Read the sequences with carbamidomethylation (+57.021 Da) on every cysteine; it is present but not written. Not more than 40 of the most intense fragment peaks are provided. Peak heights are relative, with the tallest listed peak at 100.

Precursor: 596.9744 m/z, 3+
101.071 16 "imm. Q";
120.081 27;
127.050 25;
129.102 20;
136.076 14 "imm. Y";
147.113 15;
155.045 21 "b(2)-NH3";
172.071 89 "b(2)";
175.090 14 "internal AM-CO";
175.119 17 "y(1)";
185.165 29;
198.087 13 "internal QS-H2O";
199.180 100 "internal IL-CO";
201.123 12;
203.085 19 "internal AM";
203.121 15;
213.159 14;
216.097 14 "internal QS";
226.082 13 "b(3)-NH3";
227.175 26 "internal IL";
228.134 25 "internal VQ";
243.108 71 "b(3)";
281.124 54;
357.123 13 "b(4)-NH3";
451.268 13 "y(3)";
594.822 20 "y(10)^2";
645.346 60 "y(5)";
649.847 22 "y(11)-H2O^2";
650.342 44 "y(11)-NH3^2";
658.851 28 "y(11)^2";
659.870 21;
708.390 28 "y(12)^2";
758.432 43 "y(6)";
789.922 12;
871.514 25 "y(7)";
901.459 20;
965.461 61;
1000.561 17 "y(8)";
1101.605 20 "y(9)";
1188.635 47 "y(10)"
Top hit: GNAMVQSTEILGHYLR
Confidence: 99%
Mods: none
Elemental formula: C77H125N23O24S
Theoretical neutral mass: 1787.8989 Da
Residues whose order the peaks leave open: G1-N2, G12-H13, Y14-L15

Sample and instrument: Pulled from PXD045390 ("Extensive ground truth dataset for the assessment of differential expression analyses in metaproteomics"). The digestion used trypsin. Instrument: Orbitrap Exploris 480, HCD.